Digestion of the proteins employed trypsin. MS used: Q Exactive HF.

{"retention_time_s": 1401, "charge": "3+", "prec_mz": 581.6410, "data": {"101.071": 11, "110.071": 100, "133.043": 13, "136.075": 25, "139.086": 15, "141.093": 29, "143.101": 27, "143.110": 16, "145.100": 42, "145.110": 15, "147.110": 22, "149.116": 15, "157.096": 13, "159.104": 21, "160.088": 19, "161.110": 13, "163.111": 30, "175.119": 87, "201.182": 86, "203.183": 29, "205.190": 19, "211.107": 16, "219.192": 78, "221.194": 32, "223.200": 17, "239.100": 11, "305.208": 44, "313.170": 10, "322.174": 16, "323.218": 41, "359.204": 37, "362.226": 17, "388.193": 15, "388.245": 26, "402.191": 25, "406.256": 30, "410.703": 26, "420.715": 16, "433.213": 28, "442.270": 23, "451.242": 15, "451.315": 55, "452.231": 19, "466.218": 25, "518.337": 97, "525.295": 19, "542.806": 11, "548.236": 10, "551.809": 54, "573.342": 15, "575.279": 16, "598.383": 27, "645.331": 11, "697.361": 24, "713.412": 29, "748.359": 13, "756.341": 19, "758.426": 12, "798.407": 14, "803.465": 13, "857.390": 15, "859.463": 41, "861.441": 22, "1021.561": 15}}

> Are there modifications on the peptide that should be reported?
Yes, the peptide carries an iTRAQ 8-plex tag on the N-terminus, carbamidomethylation on C4 and an iTRAQ 8-plex tag on K9.

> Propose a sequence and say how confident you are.
[+304.2054]-HSNC[+57.0215]QVDFK[+304.2054]
Confidence: high

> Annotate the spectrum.
101.071 = imm. Q; 110.071 = imm. H; 133.043 = imm. C(cam); 313.170 = b3-18^2; 322.174 = b3^2; 402.191 = b4^2; 442.270 = b1; 451.315 = y1; 466.218 = b5^2; 598.383 = y2; 713.412 = y3